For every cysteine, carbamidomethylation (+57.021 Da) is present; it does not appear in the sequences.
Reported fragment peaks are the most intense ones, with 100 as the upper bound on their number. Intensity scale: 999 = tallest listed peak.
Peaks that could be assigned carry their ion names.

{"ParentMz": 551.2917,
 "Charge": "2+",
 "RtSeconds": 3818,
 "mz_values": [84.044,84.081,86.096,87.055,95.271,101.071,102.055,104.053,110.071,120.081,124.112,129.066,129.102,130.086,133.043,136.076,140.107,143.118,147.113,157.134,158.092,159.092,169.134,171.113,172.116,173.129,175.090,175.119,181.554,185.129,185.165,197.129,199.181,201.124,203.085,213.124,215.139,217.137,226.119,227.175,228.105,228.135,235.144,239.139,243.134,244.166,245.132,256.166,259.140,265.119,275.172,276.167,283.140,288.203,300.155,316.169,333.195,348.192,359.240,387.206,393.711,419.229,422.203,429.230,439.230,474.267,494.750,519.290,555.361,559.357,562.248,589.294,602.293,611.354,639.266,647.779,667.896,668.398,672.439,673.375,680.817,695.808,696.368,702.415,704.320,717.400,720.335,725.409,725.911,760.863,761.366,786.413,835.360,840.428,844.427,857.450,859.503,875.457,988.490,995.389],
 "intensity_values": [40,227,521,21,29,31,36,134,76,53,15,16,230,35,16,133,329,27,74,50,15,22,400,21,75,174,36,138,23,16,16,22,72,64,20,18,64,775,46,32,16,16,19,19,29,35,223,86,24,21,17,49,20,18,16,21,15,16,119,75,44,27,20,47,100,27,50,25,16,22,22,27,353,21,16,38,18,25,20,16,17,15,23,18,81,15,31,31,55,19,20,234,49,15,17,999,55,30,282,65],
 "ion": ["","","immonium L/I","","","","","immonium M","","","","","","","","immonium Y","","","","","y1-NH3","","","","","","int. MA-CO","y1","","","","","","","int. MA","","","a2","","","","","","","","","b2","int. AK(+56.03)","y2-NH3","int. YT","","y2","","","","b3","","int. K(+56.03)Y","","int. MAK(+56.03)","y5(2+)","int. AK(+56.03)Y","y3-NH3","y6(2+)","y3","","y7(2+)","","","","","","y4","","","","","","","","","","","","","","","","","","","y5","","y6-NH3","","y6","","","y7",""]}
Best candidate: IMAK(+56.03)YYTR
Confidence: 90%
Source protein: 26S proteasome non-ATPase regulatory subunit 12 (PSMD12, O00232)
Species: Homo sapiens
Residues whose order the peaks leave open: none

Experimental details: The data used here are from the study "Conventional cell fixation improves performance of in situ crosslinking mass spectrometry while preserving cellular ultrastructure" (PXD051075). Organisms in this study: Escherichia coli and Homo sapiens. Digestion of the proteins employed trypsin. Mass spectrometer: Orbitrap Eclipse. Fragmentation method: HCD.